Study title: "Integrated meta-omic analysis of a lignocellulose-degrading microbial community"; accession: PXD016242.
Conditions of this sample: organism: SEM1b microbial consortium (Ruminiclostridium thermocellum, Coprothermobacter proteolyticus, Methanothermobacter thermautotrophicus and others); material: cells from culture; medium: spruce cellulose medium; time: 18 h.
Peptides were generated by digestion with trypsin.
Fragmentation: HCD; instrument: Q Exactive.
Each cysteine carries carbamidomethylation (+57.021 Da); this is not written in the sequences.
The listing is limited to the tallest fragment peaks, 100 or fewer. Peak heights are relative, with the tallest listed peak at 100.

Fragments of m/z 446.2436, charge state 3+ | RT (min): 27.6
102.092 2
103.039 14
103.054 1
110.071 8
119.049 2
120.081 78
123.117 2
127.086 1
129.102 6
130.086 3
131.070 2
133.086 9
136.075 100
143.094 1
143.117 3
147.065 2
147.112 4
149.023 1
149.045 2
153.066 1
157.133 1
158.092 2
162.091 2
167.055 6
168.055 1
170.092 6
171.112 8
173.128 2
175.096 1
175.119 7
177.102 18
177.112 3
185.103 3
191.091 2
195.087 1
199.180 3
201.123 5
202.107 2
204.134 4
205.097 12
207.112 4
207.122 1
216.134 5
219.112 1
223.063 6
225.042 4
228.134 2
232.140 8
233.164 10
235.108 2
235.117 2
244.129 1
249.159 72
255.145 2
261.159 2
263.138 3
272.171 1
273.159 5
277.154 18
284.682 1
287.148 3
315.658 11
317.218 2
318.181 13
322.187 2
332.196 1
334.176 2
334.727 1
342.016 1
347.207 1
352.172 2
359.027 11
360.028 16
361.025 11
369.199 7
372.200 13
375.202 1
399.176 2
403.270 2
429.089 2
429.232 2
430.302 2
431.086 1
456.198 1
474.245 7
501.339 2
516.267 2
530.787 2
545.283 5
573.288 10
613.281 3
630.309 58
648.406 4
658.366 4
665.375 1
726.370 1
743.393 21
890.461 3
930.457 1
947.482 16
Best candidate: LYIGFLGGFHGR (99%)
Mods: none | Molecular formula: C65H93N17O14 | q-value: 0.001 | Taxon: Coprothermobacter proteolyticus | Observed mass: 1335.709 Da
Annotation: imm(H) at 110.07, imm(F) at 120.08, imm(Y) at 136.08, IG-CO internal at 143.12, y1-NH3 at 158.09, IG internal at 171.11, y1 at 175.12, GF-CO internal at 177.10, y3(2+) at 185.10, HG internal at 195.09, GF internal at 205.10, LGG internal at 228.13, y2 at 232.14, FL-CO internal at 233.16, a2 at 249.16, FL internal at 261.16, b2 at 277.15, y5(2+) at 287.15, y6(2+) at 315.66, IGF internal at 318.18, YIG internal at 334.18, y3-NH3 at 352.17, y3 at 369.20, y7(2+) at 372.20, GFLG internal at 375.20, GGFH internal at 399.18, y9(2+) at 474.25, y4 at 516.27, y10(2+) at 530.79, y5 at 573.29, y6-NH3 at 613.28, y6 at 630.31, y7-NH3 at 726.37, y7 at 743.39, y8 at 890.46, y9-NH3 at 930.46, y9 at 947.48